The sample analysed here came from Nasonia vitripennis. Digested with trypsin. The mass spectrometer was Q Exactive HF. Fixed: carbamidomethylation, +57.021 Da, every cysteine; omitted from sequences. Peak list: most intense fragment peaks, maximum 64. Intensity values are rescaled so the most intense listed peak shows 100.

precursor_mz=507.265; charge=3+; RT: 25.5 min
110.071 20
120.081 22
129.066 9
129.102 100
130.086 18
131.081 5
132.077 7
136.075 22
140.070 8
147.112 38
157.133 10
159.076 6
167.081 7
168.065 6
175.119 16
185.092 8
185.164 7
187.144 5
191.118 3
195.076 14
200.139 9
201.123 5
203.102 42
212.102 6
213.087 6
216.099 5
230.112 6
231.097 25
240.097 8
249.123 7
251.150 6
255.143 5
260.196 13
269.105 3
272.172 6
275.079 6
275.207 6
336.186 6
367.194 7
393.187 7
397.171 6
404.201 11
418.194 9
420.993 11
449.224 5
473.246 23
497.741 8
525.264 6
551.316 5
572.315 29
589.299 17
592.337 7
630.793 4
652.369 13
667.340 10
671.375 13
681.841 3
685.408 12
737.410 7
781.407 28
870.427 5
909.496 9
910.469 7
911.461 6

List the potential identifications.
AGTIHMSHLVSNPR [near certain]

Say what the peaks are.
Imm-H at 110.071; b2 at 129.066; y1 at 175.119; b3-H2O at 212.102; b3 at 230.112; y2-NH3 at 255.143; y2 at 272.172; b8^2 at 418.194; y4 at 473.246; y5 at 572.315; y10^2 at 589.299; y8 at 909.496

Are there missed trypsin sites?
Zero missed sites.